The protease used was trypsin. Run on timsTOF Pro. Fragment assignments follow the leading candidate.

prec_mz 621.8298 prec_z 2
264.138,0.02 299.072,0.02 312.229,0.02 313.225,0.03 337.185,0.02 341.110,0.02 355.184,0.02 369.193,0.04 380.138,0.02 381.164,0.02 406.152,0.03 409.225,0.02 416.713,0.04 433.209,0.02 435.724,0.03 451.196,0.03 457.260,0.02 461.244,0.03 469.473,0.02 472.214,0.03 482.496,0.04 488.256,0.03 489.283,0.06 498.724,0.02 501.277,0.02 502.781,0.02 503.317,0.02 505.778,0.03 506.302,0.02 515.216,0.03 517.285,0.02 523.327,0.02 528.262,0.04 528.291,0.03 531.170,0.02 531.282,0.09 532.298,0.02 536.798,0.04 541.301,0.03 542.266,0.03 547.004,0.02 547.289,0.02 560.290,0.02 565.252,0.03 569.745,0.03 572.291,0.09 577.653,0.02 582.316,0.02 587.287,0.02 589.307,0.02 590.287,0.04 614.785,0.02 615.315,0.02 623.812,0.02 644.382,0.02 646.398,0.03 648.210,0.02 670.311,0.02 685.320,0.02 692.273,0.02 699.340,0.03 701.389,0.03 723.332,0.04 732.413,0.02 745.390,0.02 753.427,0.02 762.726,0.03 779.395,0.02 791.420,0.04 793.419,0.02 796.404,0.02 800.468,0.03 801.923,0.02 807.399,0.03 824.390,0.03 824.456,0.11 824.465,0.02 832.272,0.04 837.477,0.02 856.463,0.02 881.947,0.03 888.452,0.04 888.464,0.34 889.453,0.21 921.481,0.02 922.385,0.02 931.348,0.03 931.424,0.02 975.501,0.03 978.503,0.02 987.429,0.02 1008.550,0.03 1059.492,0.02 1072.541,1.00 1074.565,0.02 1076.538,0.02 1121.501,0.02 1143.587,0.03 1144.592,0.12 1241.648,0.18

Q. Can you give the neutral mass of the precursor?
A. 1241.645 Da, which is the difference m/z − 1.00728 multiplied by 2.

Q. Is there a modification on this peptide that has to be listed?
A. Yes, oxidation on M6.

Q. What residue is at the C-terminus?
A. The residue is arginine (R).

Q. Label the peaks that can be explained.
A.
y(5)	531.282
y(6)	644.382
y(7)	791.420
y(8)	888.464
y(9)	975.501
y(9) 2+	488.256
y(10)	1072.541
y(11)	1143.587
y(11) 2+	572.291
y(8)-CH4SO	824.465
y(8)-H2O 2+	435.724
y(10)-CH4SO	1008.550
y(10)-NH3 2+	528.262
b(4)-H2O	337.185
internal PSPM[Oxidation]I	542.266

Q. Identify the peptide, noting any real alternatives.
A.
1. VAPSPM[Oxidation]IGDLAR (prob. 0.99)

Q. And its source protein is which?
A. Conserved hypothetical membrane protein (CCNA_01724, A0A0H3C8N5), residues 121 to 132.

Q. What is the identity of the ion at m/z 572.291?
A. The signal at m/z 572.291 corresponds to y(11) 2+, namely the last 11 residues (APSPMIGDLAR), charge 2+.